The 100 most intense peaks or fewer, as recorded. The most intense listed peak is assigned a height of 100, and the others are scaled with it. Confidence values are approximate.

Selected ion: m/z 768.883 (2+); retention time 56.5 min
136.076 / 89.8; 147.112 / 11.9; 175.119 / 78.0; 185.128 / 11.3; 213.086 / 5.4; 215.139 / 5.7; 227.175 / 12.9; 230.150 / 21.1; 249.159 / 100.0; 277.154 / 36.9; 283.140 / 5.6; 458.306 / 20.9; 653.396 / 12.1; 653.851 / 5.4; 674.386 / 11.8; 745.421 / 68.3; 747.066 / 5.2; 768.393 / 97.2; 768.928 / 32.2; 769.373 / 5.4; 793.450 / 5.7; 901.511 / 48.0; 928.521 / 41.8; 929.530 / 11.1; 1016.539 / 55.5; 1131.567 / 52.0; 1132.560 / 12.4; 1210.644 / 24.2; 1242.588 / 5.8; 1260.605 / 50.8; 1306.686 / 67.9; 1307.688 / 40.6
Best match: YLQ[Deamidated]DN[Deamidated]GVATDLAVR
Reliability: 0.98
Formula: C66H105N17O25; Calculated monoisotopic mass: 1535.7468 Da; Explained intensity: 61%; Neutral mass: 1535.751 Da
Identified fragments:
imm(Y) 136.076
y1 175.119
int(LA) 185.128
a2 249.159
b2 277.154
y4 458.306
y6 674.386
y7 745.421
y9 901.511
y10 1016.539
y11 1131.567
y11+i 1132.560
y12-18 1242.588
y12 1260.605

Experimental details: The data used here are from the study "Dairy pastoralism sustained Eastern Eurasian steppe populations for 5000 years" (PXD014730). Sample details: organism: Homo sapiens (ancient); material: dental calculus; extract: demineralized, SP3 protein extraction. Protease used: trypsin. Note that the instrument was Q Exactive.